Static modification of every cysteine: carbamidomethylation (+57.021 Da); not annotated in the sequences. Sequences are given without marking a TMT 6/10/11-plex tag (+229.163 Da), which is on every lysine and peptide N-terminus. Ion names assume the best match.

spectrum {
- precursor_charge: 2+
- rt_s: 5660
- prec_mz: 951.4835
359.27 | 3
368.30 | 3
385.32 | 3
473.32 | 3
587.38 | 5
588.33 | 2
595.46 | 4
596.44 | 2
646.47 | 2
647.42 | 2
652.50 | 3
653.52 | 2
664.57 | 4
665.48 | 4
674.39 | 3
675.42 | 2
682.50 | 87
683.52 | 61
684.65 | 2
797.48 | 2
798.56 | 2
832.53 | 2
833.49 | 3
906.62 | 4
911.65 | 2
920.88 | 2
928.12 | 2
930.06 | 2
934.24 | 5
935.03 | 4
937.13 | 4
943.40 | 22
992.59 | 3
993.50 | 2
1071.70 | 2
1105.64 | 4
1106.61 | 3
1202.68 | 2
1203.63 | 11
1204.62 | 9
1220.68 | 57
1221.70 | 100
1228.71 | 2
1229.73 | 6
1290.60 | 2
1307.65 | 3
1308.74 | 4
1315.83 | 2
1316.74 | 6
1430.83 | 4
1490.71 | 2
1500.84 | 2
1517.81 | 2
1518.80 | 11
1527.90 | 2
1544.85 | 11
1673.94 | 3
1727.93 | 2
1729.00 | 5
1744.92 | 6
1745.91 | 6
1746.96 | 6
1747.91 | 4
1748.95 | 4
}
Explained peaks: 385.32 [y3+ +PLR], 595.46 [y5+ +PL], 682.50 [y6+ +S], 797.48 [y7+ +D], 1228.71 [y11+], 359.27 [b1+ +E], 473.32 [b2+ +N], 587.38 [b3+ +N], 674.39 [b4+ +S], 832.53 [b6+ +GT], 992.59 [b7+ +C], 1105.64 [b8+ +L], 1220.68 [b9+ +D], 1307.65 [b10+ +S], 1517.81 [b12+ +PL], 1727.93 [b14+ +PL], 368.30 [y3-NH3+], 664.57 [y6-H2O+], 1202.68 [b9-H2O+], 1203.63 [b9-NH3+], 1290.60 [b10-NH3+], 943.40 [prec-NH3++], 588.33 [b3+ isotope], 596.44 [y5+ isotope], 675.42 [b4+ isotope], 993.50 [b7+ isotope], 1106.61 [b8+ isotope], 1204.62 [b9-NH3+ isotope]
Candidate: ENNSGTCLDSPLPLR
Certainty: 99%
Alternatives: none
Modified residues: only the fixed ones
Chemical formula: C76[13C]4H133N22[15N]O28S
Monoisotopic mass: 1900.9516 Da
Mass error: +0.5 ppm
Explained intensity: 46%
Backbone bonds with an ion: 11 of 14
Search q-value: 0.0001
Organism: Homo sapiens
Neutral mass: 1900.952 Da
Residues the ladder does not order: G5-T6, P11-L12, P13-L14

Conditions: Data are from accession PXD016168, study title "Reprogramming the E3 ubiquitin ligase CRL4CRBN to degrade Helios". Sampled organism(s): Homo sapiens. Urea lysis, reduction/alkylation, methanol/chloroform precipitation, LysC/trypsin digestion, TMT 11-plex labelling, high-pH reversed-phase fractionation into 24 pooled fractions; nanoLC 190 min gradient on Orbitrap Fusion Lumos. Protein cleavage by trypsin. Note that the data were acquired on Orbitrap Fusion Lumos with CID fragmentation. MS2 resolution: low (0.5 m/z tolerance).